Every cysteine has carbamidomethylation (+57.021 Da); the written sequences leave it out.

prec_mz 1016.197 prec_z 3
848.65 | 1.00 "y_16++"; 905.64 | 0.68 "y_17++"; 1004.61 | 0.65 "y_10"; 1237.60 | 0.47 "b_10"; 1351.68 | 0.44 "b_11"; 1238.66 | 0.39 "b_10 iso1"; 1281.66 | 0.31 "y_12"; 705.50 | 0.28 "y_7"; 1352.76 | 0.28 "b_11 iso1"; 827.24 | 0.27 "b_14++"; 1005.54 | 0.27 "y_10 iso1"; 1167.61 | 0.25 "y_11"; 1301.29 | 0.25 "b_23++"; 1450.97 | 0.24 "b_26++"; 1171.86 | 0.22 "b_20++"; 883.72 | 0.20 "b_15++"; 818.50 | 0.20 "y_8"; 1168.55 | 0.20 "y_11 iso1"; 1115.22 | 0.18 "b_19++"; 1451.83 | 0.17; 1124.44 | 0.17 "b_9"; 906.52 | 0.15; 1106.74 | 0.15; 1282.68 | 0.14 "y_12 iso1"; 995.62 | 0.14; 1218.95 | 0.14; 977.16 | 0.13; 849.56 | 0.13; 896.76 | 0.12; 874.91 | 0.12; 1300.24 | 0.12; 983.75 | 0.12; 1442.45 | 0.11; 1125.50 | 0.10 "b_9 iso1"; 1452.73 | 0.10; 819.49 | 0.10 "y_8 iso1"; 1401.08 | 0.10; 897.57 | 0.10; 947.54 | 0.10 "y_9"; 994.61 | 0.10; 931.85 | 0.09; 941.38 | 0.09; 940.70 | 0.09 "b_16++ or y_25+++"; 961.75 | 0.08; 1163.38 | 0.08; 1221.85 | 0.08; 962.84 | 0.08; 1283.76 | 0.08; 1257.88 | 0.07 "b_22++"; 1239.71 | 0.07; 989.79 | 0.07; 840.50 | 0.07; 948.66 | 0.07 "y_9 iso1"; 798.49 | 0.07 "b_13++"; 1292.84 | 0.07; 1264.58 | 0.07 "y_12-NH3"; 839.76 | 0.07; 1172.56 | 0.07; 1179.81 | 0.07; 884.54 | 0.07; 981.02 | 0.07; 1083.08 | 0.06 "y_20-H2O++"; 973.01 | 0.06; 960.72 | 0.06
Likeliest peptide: INQELEHFLINPFGLNYGEITASSLVK (99%)
Modified residues: none | Calculated monoisotopic mass: 3045.5811 Da | Bonds covered: 14 of 26 | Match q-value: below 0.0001 | Residues whose order the peaks leave open: I1-L9, P12-F13, T21-A22, S24-V26

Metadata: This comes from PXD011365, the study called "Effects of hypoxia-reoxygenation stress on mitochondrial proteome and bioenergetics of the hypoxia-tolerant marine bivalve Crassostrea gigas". Sample organism: Magallana gigas. Experimental condition: material: gill mitochondria; extract: phosphoprotein-enriched mitochondrial proteins. The proteins underwent trypsin digestion. MS2 resolution: low (0.5 m/z tolerance).